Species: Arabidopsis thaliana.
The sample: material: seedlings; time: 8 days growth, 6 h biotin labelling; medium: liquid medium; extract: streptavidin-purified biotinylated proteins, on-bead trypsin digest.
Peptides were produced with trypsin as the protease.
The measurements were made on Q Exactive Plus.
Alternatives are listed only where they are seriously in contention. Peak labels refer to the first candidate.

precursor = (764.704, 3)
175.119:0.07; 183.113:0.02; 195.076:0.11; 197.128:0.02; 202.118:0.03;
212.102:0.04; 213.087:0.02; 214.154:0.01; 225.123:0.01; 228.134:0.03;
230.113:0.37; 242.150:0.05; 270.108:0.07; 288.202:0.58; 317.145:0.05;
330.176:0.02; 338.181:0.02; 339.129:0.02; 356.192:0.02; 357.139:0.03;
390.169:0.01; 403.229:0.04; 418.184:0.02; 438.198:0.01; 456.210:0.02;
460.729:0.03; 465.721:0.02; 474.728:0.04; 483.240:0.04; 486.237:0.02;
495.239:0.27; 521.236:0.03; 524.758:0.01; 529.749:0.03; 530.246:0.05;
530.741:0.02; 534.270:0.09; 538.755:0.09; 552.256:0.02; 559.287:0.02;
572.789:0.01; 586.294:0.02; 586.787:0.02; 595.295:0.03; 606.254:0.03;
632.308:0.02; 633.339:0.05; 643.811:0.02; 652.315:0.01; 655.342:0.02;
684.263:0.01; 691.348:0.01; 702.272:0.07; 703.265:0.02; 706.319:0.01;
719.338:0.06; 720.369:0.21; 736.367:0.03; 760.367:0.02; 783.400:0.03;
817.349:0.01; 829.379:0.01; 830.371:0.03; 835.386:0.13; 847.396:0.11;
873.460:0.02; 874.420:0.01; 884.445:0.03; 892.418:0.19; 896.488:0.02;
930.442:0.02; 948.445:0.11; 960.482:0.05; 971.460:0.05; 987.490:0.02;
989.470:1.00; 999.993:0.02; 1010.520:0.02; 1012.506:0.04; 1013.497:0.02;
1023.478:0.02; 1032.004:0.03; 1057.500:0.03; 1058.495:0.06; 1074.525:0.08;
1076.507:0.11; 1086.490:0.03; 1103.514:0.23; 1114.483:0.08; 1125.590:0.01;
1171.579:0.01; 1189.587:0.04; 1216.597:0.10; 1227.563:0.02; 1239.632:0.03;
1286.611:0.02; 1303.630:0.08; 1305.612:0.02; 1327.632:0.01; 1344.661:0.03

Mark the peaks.
y1+ 175.119, y3++ 202.118, b2-H2O+ 212.102, b2-NH3+ 213.087, internal LQ-CO 214.154, internal LN 228.134, b2+ 230.113, internal LQ 242.150, internal PGD 270.108, y2+ 288.202, b3+ 317.145, internal SGGK 330.176, internal QLN 356.192, b4-NH3+ 357.139, internal M[+15.9949]EL 390.169, y3+ 403.229, b8++ 418.184, y8-NH3++ 438.198, internal PGDSV 456.210, b9-H2O++ 465.721, b9++ 474.728, y9-H2O++ 486.237, y9++ 495.239, b10-H2O++ 529.749, b10-NH3++ 530.246, y4+ 534.270, b10++ 538.755, y10++ 552.256, b6+ 559.287, b11-H2O++ 586.294, b11-NH3++ 586.787, b11++ 595.295, y5+ 633.339, b12-NH3++ 643.811, b12++ 652.315, b7+ 706.319, y6+ 720.369, b8-H2O+ 817.349, b9-CH4SO+ 884.445, y8+ 892.418, b9-H2O+ 930.442, b9+ 948.445, y9-H2O+ 971.460, y9+ 989.470, y19-CH4SO++ 999.993, b10-CH4SO+ 1012.506, y19-NH3++ 1023.478, y19++ 1032.004, b10-H2O+ 1058.495, b10+ 1076.507, y10-NH3+ 1086.490, y10+ 1103.514, b11-CH4SO+ 1125.590, b11-H2O+ 1171.579, b11+ 1189.587, y11+ 1216.597, b12-CH4SO+ 1239.632, b12-NH3+ 1286.611, b12+ 1303.630, y12-NH3+ 1327.632, y12+ 1344.661

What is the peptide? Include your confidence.
TQSGGKM[+15.9949]ELQLNPGDSVMDIR
Confidence in the match: 0.99